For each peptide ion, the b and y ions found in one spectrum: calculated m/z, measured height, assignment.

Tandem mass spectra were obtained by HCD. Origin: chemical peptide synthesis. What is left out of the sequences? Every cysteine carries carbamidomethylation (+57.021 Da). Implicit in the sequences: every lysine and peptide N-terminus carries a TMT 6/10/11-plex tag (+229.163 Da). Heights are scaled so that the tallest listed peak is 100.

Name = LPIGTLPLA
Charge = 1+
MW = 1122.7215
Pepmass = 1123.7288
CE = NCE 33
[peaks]
203.139 Th / 1 <y2>
300.192 Th / 24 <y3>
343.254 Th / 100 <b1>
413.276 Th / 7 <y4>
440.307 Th / 13 <b2>
553.391 Th / 29 <b3>
610.413 Th / 21 <b4>
711.460 Th / 84 <b5>
781.482 Th / 26 <y8>
824.544 Th / 84 <b6>
921.597 Th / 3 <b7>
1034.681 Th / 8 <b8>
$$$$

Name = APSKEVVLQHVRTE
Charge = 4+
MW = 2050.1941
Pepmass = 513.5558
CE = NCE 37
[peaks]
148.060 Th / 1 <y1>
301.207 Th / 11 <b1>
321.172 Th / 16 <y5(2+)>
385.201 Th / 1 <y6(2+)>
405.209 Th / 10 <y3>
421.779 Th / 26 <b4(2+)>
441.743 Th / 3 <y7(2+)>
485.292 Th / 2 <b3>
486.300 Th / 96 <b5(2+)>
491.277 Th / 1 <y8(2+)>
504.278 Th / 29 <y4>
516.648 Th / 2 <b10(3+)>
535.834 Th / 100 <b6(2+)>
584.339 Th / 3 <y13(3+)>
585.368 Th / 85 <b7(2+)>
641.337 Th / 43 <y5>
641.910 Th / 29 <b8(2+)>
705.940 Th / 14 <b9(2+)>
769.395 Th / 21 <y6>
882.479 Th / 11 <y7>
981.548 Th / 3 <y8>
$$$$

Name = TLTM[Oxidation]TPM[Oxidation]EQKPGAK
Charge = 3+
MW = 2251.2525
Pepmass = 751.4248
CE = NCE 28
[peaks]
331.218 Th / 1 <b1>
543.855 Th / 1 <y6(2+)>
601.387 Th / 5 <y4>
730.421 Th / 100 <y9(2+)>
826.444 Th / 2 <b10(2+)>
$$$$

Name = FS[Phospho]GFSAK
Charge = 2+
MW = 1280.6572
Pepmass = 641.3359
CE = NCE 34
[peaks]
376.276 Th / 74 <y1>
377.239 Th / 79 <b1>
447.313 Th / 63 <y2>
534.345 Th / 57 <y3>
544.237 Th / 24 <b2>
681.413 Th / 18 <y4>
738.435 Th / 100 <y5>
748.327 Th / 9 <b4>
905.433 Th / 5 <y6>
$$$$